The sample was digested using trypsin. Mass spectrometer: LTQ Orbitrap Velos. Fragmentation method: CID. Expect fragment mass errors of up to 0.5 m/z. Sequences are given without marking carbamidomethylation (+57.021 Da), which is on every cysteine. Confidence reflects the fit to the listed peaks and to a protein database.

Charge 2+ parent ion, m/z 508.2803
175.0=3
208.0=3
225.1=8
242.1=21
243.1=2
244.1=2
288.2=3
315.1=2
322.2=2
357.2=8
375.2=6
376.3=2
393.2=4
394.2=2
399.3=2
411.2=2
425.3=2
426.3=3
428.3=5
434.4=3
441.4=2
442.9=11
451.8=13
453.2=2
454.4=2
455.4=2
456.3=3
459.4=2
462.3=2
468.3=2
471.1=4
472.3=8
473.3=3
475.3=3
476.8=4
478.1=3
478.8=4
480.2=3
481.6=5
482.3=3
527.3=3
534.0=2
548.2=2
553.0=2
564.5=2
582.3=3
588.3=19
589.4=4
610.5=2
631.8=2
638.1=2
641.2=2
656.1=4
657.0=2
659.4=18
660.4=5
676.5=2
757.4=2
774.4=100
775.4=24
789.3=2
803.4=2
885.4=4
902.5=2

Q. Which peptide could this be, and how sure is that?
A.
  LQDAVNSLR - 99%

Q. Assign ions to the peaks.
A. 175.0 -> y1, 225.1 -> b2-17, 242.1 -> b2, 288.2 -> y2, 357.2 -> b3, 375.2 -> y3, 428.3 -> b4, 442.9 -> y8-18^2, 451.8 -> y8^2, 472.3 -> y4-17, 473.3 -> y4-17 M+1, 527.3 -> b5, 588.3 -> y5, 589.4 -> y5 M+1, 659.4 -> y6, 660.4 -> y6 M+1, 757.4 -> y7-17, 774.4 -> y7, 775.4 -> y7 M+1, 885.4 -> y8-17

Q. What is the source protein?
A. Uncharacterized protein (mhp017, Q602D3, Mesomycoplasma hyopneumoniae), residues 133 to 141.

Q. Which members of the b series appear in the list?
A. b2, b3, b4 and b5.

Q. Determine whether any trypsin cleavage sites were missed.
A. There are none.